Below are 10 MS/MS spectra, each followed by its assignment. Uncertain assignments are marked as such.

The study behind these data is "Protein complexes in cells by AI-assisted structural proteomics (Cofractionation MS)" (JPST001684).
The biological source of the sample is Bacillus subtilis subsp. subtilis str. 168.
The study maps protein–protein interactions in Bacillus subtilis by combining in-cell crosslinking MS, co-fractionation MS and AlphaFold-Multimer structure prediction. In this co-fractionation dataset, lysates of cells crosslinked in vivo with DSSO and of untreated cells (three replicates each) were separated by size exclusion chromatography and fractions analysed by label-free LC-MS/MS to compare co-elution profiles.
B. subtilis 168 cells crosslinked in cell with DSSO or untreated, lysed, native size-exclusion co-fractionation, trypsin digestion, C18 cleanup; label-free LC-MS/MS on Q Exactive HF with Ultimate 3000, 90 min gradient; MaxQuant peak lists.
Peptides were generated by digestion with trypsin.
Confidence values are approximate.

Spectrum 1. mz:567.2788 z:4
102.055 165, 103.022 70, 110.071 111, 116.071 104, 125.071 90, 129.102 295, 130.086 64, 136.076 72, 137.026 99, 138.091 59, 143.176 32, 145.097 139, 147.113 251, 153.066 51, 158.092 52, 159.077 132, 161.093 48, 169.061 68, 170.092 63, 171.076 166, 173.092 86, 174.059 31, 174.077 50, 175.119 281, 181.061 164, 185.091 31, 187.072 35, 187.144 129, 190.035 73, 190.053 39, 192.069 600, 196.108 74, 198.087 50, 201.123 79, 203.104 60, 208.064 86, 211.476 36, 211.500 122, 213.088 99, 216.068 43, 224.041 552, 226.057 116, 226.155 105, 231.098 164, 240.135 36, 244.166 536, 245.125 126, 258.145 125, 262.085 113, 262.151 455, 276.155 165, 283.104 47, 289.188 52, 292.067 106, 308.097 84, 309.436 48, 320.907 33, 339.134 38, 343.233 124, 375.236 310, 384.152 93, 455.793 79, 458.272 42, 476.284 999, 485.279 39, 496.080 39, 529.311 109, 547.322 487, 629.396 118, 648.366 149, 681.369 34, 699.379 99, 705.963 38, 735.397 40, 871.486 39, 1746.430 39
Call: EGNTYHKIETETGASTATISR (probable)
Elemental formula: C94H152N28O37
Matched intensity: 37%
Bonds covered: 8 of 20
Residues the ladder does not order: E1-G2, N3-A14
Matched peaks: a(1) at 102.055; imm. H at 110.071; imm. Y at 136.076; y(1)-NH3 at 158.092; a(2) at 159.077; b(2)-H2O at 169.061; y(1) at 175.119; b(2) at 187.072; y(2)-NH3 at 245.125; y(2) at 262.151; b(3)-H2O at 283.104; y(3) at 375.236; b(4)-H2O at 384.152; y(4)-H2O at 458.272; y(4) at 476.284; y(5)-H2O at 529.311; y(5) at 547.322; y(6) at 648.366; y(7) at 735.397

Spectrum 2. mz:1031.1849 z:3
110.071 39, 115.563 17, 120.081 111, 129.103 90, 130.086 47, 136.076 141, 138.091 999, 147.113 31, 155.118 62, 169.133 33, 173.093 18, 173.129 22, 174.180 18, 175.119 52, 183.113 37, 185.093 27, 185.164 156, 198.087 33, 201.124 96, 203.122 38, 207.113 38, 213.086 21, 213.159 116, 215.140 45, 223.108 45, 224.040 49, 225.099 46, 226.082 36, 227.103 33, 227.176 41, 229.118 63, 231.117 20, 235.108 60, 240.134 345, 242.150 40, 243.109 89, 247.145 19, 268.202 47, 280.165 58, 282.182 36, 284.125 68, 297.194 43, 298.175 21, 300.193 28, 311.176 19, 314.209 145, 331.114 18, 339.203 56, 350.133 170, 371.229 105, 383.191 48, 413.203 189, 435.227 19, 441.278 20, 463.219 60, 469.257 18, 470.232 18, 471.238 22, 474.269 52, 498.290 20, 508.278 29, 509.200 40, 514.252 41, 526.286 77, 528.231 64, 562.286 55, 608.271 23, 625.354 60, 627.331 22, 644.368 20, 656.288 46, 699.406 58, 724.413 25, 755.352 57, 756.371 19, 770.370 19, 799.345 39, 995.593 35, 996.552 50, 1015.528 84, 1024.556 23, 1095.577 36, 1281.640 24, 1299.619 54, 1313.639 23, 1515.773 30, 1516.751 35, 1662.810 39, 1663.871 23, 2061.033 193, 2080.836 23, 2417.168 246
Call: LVSFDIPATEEQVFTTSMATAQHIAQQK (probable)
Elemental formula: C136H215N35O45S
Matched intensity: 42%
Bonds covered: 13 of 27
Residues the ladder does not order: L1-V2, F4-D5, P7-V13, S17-M18, T20-Q22, H23-I24, A25-Q26
Matched peaks: imm. H at 110.071; imm. F at 120.081; y(1)-H2O at 129.103; y(1)-NH3 at 130.086; y(2)++ at 138.091; y(1) at 147.113; a(2) at 185.164; b(2) at 213.159; b(3)-H2O at 282.182; b(3) at 300.193; internal-SFD at 350.133; internal-SFDI at 463.219; y(4) at 474.269; internal-PATEE at 528.231; b(5) at 562.286; internal-PATEEQ at 656.288; y(6) at 724.413; y(9) at 1024.556; y(10) at 1095.577; y(12) at 1313.639; y(14) at 1515.773; y(15) at 1662.810; y(22) at 2417.168

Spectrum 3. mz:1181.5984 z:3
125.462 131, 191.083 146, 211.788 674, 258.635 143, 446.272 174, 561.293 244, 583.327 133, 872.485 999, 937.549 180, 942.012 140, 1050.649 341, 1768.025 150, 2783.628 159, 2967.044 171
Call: ARQQVLQLLGSNETGSSAAGTNSNANTPTLDSLAR (uncertain)
Matched peaks: y(4) at 446.272; y(5) at 561.293; b(5) at 583.327; y(8) at 872.485; b(8) at 937.549; b(9) at 1050.649

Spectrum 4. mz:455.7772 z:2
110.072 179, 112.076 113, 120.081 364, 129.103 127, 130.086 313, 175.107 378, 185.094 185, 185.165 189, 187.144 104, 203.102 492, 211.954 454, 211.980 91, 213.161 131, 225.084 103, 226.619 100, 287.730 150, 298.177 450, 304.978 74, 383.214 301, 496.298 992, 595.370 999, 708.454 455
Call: TTLVIAHR (probable); alternatively TTIVIAHR (outside chance)
Elemental formula: C40H71N13O11
Matched intensity: 70%
Bonds covered: 4 of 7
Residues the ladder does not order: A6-R8
Matched peaks, taking the likeliest candidate: imm. H at 110.072; a(2) at 175.107; b(2)-H2O at 185.094; internal-LV-CO at 185.165; b(2) at 203.102; internal-LV at 213.161; b(3)-H2O at 298.177; y(3) at 383.214; y(4) at 496.298; y(5) at 595.370; y(6) at 708.454

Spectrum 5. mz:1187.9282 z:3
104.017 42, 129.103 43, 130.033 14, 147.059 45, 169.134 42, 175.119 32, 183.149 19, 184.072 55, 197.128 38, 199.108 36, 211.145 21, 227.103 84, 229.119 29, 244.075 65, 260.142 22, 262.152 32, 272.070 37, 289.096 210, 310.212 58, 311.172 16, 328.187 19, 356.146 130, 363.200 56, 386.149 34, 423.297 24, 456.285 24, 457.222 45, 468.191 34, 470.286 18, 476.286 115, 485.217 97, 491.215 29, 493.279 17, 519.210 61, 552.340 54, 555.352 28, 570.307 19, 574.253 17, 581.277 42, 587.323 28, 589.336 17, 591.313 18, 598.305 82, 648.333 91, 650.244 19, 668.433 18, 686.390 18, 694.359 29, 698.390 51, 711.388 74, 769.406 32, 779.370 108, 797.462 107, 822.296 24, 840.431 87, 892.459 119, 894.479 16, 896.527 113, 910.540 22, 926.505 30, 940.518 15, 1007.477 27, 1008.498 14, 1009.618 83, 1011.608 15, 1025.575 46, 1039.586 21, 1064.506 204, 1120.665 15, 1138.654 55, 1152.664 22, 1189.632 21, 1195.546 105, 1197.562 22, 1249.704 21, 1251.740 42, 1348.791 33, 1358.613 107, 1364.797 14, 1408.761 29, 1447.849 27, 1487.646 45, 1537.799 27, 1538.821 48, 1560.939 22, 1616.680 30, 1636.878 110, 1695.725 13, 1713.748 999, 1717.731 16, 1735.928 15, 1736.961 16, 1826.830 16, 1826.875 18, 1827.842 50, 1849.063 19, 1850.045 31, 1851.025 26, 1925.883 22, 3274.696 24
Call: C[+71.0371]NPVLLEPIMKVEVVIPEEYMGDIMGDITSR (probable)
Matched peaks: a(1) at 147.059; internal-PV-CO at 169.134; y(1) at 175.119; internal-PI-CO at 183.149; internal-PV at 197.128; internal-EP-CO at 199.108; internal-PI at 211.145; internal-EP at 227.103; internal-VE at 229.119; internal-MK at 260.142; y(2) at 262.152; b(2)-NH3 at 272.070; b(2) at 289.096; internal-PVL at 310.212; internal-NPV at 311.172; internal-VEV at 328.187; internal-PEE at 356.146; y(3) at 363.200; b(3) at 386.149; internal-PVLL at 423.297; internal-KVEV at 456.285; a(4) at 457.222; b(4)-NH3 at 468.191; y(4) at 476.286; b(4) at 485.217; internal-PEEY at 519.210; internal-PVLLE at 552.340; a(5) at 570.307; b(5)-NH3 at 581.277; y(5) at 591.313; b(5) at 598.305; y(6) at 648.333; b(6)-NH3 at 694.359; internal-PIMKVE at 698.390; b(6) at 711.388; b(13)++ at 769.406; y(7) at 779.370; b(7) at 840.431; y(8) at 892.459; y(9) at 1007.477; y(10) at 1064.506; y(11) at 1195.546; y(12) at 1358.613; b(12) at 1408.761; y(13) at 1487.646; b(13) at 1537.799; y(14) at 1616.680; b(14) at 1636.878; y(15)-H2O at 1695.725; y(15) at 1713.748; b(15) at 1735.928; y(16) at 1826.830; y(17) at 1925.883

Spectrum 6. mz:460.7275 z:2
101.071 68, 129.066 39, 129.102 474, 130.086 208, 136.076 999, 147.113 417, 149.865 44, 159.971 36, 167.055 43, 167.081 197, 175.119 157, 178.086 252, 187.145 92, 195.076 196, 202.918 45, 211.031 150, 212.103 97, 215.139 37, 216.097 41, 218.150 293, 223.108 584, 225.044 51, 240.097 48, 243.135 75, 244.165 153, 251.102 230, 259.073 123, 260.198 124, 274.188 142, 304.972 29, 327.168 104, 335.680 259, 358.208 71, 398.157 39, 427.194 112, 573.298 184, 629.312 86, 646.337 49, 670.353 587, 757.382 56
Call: YSPNTNPK (secure)
Elemental formula: C40H61N11O14
Matched intensity: 65%
Bonds covered: 6 of 7
Residues the ladder does not order: N4-T5
Matched peaks: y(1)-H2O at 129.102; y(1)-NH3 at 130.086; imm. Y at 136.076; y(1) at 147.113; internal-PN at 212.103; internal-NT at 216.097; a(2) at 223.108; y(2) at 244.165; b(2) at 251.102; y(6)-NH3++ at 327.168; y(6)++ at 335.680; y(3) at 358.208; internal-PNTN at 427.194; y(5) at 573.298; y(6) at 670.353; y(7) at 757.382

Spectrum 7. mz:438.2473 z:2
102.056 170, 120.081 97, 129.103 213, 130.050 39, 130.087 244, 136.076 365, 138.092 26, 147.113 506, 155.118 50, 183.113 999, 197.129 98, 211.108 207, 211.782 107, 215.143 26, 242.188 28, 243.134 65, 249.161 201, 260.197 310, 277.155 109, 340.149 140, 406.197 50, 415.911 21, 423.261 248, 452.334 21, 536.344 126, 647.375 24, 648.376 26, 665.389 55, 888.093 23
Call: (-17.03)-QVELYIK (secure)
Elemental formula: C42H66N8O12
Matched intensity: 88%
Bonds covered: 5 of 6
Residues the ladder does not order: Q1-V2
Matched peaks: imm. E at 102.056; y(1)-H2O at 129.103; y(1)-NH3 at 130.087; imm. Y at 136.076; y(1) at 147.113; a(2) at 183.113; b(2) at 211.108; y(2)-H2O at 242.188; internal-EL at 243.134; internal-LY-CO at 249.161; y(2) at 260.197; internal-LY at 277.155; b(3) at 340.149; internal-ELY at 406.197; y(3) at 423.261; y(4) at 536.344; y(5)-H2O at 647.375; y(5) at 665.389

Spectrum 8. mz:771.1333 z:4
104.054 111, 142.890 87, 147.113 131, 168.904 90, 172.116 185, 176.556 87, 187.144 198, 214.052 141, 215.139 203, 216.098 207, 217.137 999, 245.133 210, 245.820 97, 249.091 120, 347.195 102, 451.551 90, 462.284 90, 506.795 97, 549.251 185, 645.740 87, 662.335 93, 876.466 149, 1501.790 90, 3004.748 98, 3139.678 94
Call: MITM(+15.99)LENALTHPEHTIDELTLISDAEK (uncertain)
Matched peaks: imm. M at 104.054; y(1) at 147.113; internal-IT-CO at 187.144; internal-IT at 215.139; a(2) at 217.137; b(2) at 245.133; internal-TM(+15.99) at 249.091; y(3) at 347.195; y(5) at 549.251; y(6) at 662.335; y(8) at 876.466

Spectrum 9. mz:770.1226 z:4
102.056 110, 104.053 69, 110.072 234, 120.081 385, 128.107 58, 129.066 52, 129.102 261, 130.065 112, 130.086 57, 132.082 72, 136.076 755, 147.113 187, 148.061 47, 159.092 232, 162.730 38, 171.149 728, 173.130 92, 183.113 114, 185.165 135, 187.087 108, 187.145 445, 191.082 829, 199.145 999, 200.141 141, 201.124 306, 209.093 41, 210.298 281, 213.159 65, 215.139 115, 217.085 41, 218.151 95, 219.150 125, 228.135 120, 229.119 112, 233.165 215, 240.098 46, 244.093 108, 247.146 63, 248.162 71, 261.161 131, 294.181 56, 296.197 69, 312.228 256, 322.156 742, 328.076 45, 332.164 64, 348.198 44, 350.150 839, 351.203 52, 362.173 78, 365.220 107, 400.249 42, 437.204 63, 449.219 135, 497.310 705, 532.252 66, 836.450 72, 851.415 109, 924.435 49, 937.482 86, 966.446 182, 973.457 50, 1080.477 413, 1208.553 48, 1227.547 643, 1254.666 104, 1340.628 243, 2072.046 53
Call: YWVTLNEQNYNFNHGFITAMHPPGVK (uncertain); alternatively YWVTLNEQNYNFNHGFLTAMHPPGVK (uncertain)
Matched peaks, taking the likeliest candidate: imm. E at 102.056; imm. M at 104.053; imm. H at 110.072; imm. F at 120.081; y(1)-H2O at 129.102; y(1)-NH3 at 130.086; imm. Y at 136.076; y(1) at 147.113; imm. W at 159.092; a(2) at 322.156; b(2) at 350.150; internal-PPGV at 351.203; b(3) at 449.219; y(5) at 497.310; b(4)-H2O at 532.252; y(8) at 836.450; y(9) at 937.482; y(12) at 1254.666

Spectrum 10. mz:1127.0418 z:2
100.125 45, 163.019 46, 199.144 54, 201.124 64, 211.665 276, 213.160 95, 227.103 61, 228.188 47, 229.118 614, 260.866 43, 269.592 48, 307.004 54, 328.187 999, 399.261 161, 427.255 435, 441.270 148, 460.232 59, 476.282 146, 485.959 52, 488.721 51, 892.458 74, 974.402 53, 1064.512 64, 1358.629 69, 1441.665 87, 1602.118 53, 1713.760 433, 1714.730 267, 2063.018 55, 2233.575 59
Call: VEVVIPEEYMGDIMGDITSR (probable)
Elemental formula: C97H157N23O34S2
Matched intensity: 72%
Bonds covered: 8 of 19
Residues the ladder does not order: V1-E2, P6-E8, Y9-M10, G11-D12, I13-D16, I17-R20
Matched peaks: internal-VV at 199.144; a(2) at 201.124; internal-VI at 213.160; internal-PE at 227.103; b(2) at 229.118; b(3) at 328.187; a(4) at 399.261; b(4) at 427.255; internal-EVVI at 441.270; y(4) at 476.282; y(8) at 892.458; y(10) at 1064.512; y(12) at 1358.629; y(15) at 1713.760